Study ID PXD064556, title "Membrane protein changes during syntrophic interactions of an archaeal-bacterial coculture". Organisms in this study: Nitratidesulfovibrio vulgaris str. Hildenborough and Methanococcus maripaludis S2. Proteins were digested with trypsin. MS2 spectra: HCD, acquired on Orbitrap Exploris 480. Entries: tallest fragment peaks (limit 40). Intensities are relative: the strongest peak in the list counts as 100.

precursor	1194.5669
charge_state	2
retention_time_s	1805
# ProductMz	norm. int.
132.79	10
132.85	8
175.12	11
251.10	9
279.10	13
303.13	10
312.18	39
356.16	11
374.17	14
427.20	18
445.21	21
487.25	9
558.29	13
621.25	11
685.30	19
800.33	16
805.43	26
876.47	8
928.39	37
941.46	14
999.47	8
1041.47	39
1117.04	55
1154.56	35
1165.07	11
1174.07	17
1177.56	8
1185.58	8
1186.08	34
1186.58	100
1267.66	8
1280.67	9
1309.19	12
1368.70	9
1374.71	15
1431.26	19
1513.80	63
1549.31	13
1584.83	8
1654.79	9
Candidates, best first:
1) DYIDGGLGNDTIIIQDNSGDHR [near certain, 99%]
PTMs: none | Chemical formula: C99H154N30O39 | Intensity explained: 35% | Species: Nitratidesulfovibrio vulgaris
Explained peaks:
175.12	y1
312.18	y2
685.30	y6
800.33	y7
928.39	y8
1041.47	y9
1154.56	y10
1368.70	y12
1654.79	y15
941.46	y18++
279.10	b2
621.25	b6
374.17	b3-H2O
251.10	a2